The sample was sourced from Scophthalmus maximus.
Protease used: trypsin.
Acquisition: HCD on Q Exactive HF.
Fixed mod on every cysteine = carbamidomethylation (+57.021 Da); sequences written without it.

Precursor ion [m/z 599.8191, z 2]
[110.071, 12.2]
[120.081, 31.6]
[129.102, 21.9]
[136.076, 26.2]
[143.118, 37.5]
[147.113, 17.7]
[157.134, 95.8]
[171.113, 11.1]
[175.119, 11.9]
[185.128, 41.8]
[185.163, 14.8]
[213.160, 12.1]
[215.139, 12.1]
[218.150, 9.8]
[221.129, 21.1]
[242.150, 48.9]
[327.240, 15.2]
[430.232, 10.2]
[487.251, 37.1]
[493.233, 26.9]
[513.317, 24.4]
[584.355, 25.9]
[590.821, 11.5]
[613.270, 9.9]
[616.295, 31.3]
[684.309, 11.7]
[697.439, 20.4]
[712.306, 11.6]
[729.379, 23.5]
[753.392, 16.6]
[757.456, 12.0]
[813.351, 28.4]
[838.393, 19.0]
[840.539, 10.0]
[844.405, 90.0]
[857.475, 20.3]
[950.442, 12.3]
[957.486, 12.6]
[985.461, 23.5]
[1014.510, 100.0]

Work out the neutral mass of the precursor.
The expression (m/z − 1.00728) × 2 evaluates to 1197.624 Da.

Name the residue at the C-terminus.
That is lysine (K).

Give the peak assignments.
129.102 = y1-H2O | 143.118 = internal LG-CO | 147.113 = y1 | 157.134 = a2 | 171.113 = internal LG | 185.128 = b2 | 218.150 = y2 | 242.150 = b3 | 430.232 = y4 | 487.251 = y5 | 616.295 = y6 | 729.379 = y7 | 844.405 = y8 | 957.486 = y9 | 1014.510 = y10

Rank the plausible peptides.
ALGIDIEGPDAK 0.99

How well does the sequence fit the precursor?
m/z (calc) = 599.8193; error = -0.4 ppm.